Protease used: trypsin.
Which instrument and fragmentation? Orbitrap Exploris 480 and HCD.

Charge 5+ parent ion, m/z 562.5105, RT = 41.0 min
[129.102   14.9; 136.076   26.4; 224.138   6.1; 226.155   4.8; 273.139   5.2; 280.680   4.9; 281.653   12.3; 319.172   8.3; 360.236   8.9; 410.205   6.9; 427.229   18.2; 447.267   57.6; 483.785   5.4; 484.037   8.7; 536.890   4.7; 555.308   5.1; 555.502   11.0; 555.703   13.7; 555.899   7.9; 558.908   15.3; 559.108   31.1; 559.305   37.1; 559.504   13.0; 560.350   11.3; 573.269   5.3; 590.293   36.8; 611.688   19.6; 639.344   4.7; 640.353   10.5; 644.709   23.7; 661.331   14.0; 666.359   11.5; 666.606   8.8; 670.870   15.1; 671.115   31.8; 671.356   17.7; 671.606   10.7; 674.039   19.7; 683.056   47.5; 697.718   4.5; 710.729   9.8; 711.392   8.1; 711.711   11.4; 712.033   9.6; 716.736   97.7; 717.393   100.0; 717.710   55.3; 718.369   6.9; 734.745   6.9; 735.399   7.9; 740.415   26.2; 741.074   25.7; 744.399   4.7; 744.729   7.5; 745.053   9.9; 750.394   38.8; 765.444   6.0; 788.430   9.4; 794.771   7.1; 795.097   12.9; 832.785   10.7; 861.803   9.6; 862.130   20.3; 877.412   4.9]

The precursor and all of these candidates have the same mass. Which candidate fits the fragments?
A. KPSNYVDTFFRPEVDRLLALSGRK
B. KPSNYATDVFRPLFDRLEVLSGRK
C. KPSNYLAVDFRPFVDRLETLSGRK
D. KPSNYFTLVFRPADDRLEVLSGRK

B, that is, KPSNYATDVFRPLFDRLEVLSGRK. Matched fragment ions of the b and y series: 13 for A, 20 for B, 13 for C and 13 for D.

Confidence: very strong
Identified fragments: 360.24 y3; 447.27 y4; 224.14 y4^2; 560.35 y5; 280.68 y5^2; 765.44 y13^2; 611.69 y15^3; 644.71 y16^3; 683.06 y17^3; 716.74 y18^3; 740.42 y19^3; 794.77 y20^3; 832.79 y21^3; 861.80 y22^3; 536.89 y23^5; 226.16 b2; 427.23 b4; 590.29 b5; 661.33 b6; 877.41 b8; 750.39 b19^3; 129.10 y1-H2O; 410.21 b4-NH3; 573.27 b5-NH3; 558.91 p-H2O^5; 559.11 p-NH3^5; 136.08 imm(Y); 559.31 p-NH3^5+i; 559.50 p-NH3^5+2i